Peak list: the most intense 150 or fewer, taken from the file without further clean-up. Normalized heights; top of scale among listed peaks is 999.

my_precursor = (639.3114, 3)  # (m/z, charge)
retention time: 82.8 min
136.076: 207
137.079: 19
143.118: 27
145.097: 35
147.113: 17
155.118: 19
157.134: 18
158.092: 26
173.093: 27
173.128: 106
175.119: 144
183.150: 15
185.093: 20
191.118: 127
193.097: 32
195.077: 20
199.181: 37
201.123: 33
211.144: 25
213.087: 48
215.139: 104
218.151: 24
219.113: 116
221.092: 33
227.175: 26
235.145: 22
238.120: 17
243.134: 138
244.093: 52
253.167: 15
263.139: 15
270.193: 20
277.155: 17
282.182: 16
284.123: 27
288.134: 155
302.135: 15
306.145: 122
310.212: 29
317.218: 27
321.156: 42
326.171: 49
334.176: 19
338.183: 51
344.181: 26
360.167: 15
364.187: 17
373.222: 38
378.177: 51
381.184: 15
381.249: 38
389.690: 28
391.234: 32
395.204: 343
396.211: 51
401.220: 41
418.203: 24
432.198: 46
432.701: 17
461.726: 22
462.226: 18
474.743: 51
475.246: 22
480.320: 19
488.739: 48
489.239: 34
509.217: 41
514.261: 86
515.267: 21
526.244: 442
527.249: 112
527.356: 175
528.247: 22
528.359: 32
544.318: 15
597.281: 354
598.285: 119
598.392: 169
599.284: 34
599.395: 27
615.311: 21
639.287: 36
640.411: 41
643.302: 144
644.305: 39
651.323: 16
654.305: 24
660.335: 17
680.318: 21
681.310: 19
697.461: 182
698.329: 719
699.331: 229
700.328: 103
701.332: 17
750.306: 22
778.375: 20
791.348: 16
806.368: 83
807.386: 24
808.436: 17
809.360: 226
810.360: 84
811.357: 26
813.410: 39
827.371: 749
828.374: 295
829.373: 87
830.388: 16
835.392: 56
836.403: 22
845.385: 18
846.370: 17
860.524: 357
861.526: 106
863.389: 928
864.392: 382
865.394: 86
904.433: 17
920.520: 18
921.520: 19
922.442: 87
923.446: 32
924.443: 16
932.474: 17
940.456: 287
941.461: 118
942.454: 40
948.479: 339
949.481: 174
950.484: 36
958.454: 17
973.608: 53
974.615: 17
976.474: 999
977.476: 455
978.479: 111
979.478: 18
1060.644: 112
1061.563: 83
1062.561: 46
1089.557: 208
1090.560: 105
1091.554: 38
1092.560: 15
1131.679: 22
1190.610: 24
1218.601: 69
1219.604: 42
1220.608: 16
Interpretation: IREDEYGLLETAMGYR, probability 0.99
Mods: none; Theoretical neutral mass: 1914.9146 Da; Precursor mass error: -1.1 ppm; Matched intensity: 78%; Backbone bonds with an ion: 13 of 15; Precursor neutral mass: 1914.912 Da; Order not fixed by the main ion series: I1-R2, E3-D4
Fragment assignments: 136.076 = imm Y, 137.079 = imm Y+i, 145.097 = int. TA-28, 158.092 = y1-17, 173.093 = int. TA, 175.119 = y1, 191.118 = b3-18^2, 193.097 = int. YG-28, 199.181 = int. LL-28, 215.139 = int. LE-28, 221.092 = int. YG, 227.175 = int. LL, 243.134 = int. LE, 253.167 = b2-17, 270.193 = b2, 284.123 = int. ETA-18, 302.135 = int. ETA, 321.156 = y2-17, 326.171 = int. LET-18, 334.176 = int. YGL, 338.183 = y2, 344.181 = int. LET, 378.177 = y3-17, 395.204 = y3, 396.211 = y3+i, 432.198 = b7^2, 432.701 = b7^2+i, 461.726 = y8-18^2, 462.226 = y8-18^2+i, 488.739 = b8^2, 489.239 = b8^2+i, 509.217 = y4-17, 514.261 = b4, 515.267 = b4+i, 526.244 = y4, 527.249 = y4+i, 597.281 = y5, 598.285 = y5+i, 599.284 = y5+2i, 615.311 = a5, 643.302 = b5, 644.305 = b5+i, 651.323 = b11-18^2, 680.318 = y6-18, 698.329 = y6, 699.331 = y6+i, 778.375 = a6, 806.368 = b6, 809.360 = y7-18, 810.360 = y7-18+i, 811.357 = y7-18+2i, 827.371 = y7, 828.374 = y7+i, 829.373 = y7+2i, 835.392 = a7, 836.403 = a7+i, 845.385 = b7-18, 846.370 = b7-17, 863.389 = b7, 864.392 = b7+i, 865.394 = b7+2i, 922.442 = y8-18, 923.446 = y8-18+i, 924.443 = y8-18+2i, 940.456 = y8, 941.461 = y8+i, 948.479 = a8, 949.481 = a8+i, 950.484 = a8+2i, 958.454 = b8-18, 976.474 = b8, 977.476 = b8+i, 978.479 = b8+2i, 979.478 = b8+3i, 1061.563 = a9, 1062.561 = a9+i, 1089.557 = b9, 1090.560 = b9+i, 1091.554 = b9+2i, 1092.560 = b9+3i, 1190.610 = a10, 1218.601 = b10, 1219.604 = b10+i, 1220.608 = b10+2i
Another precursor seems to contribute: FASIYVAPLVAK [z=2] - 147.113 = y1, 218.151 = y2, 219.113 = b2, 306.145 = b3, 317.218 = y3, 527.356 = y5, 598.392 = y6, 697.461 = y7, 860.524 = y8, 973.608 = y9, 1060.644 = y10, 1131.679 = y11

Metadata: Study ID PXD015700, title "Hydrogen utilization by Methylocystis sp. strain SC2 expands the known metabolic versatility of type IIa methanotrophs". The material is from Methylocystis hydrogenophila. Sample details: strain: SC2; material: cells. Peptides were generated by digestion with trypsin. Instrument = Q Exactive.